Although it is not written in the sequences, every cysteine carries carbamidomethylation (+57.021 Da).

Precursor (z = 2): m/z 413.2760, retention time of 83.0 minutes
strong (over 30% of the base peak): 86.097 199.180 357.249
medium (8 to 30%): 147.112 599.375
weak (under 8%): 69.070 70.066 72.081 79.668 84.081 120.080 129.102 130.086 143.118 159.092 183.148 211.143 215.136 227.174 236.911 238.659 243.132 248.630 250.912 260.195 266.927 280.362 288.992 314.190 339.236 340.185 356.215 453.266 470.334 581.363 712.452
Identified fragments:
147.112: y1
260.195: y2
357.249: y3
470.334: y4
599.375: y5
712.452: y6
227.174: b2
356.215: b3
129.102: y1-H2O
130.086: y1-NH3
339.236: y3-H2O
581.363: y5-H2O
199.180: a2
183.148: internal-LP-CO
211.143: internal-LP
215.136: internal-IE-CO
243.132: internal-IE
340.185: internal-ELP
453.266: internal-IELP
70.066: P immonium
84.081: K-NH3 immonium
86.097: L/I immonium
Match: IIELPIK
Certainty: confident
Mods: none
Molecular formula: C40H72N8O10
Error: +0.4 ppm
Share of listed intensity explained: 89%
Bonds covered: 6 of 6
Protein: DNA-directed RNA polymerase subunit beta' (rpoC, A0ABM5M3F4)
Protein's organism: Bacillus atrophaeus
Observed mass: 824.537 Da

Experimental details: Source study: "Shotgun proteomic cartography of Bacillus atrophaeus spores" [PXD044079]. Species sampled: Bacillus atrophaeus ATCC 9372. Proteins were subjected to digestion with trypsin. Spectra from Q Exactive HF.